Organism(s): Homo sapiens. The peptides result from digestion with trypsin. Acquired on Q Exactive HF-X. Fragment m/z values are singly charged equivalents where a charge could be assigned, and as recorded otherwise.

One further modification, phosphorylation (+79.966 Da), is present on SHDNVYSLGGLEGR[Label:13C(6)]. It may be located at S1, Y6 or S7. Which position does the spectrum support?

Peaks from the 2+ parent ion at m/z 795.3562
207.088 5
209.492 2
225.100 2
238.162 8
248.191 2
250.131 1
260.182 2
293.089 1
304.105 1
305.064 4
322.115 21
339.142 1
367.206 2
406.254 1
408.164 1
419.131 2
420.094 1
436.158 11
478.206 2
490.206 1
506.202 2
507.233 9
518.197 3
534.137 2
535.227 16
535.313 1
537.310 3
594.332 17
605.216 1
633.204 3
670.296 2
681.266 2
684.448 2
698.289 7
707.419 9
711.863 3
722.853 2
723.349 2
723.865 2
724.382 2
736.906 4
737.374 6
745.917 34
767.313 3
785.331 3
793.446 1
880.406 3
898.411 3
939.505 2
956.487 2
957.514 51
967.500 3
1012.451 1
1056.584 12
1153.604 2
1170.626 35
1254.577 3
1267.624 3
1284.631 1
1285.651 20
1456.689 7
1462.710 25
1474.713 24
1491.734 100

A fit to y9 at 957.514, y11 at 1170.626 and y12 at 1285.651 is obtained with S1 and not with Y6. The observation of y9 at 957.514, y11 at 1170.626 and y12 at 1285.651 is consistent with S1 and inconsistent with S7. The site of modification is S1; the peptide is S[Phospho]HDNVYSLGGLEGR[Label:13C(6)].

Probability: 0.99
Peak labels:
* 238.162 = y2
* 367.206 = y3
* 537.310 = y5
* 594.332 = y6
* 707.419 = y7
* 957.514 = y9
* 1056.584 = y10
* 1170.626 = y11
* 1285.651 = y12
* 711.863 = y13^2
* 305.064 = b2
* 420.094 = b3
* 534.137 = b4
* 633.204 = b5
* 939.505 = y9-18
* 1153.604 = y11-17
* 207.088 = b2-98
* 322.115 = b3-98
* 436.158 = b4-98
* 535.227 = b5-98
* 698.289 = b6-98
* 785.331 = b7-98
* 898.411 = b8-98
* 518.197 = b9-18^2
* 1012.451 = b10-98
* 1254.577 = b12-98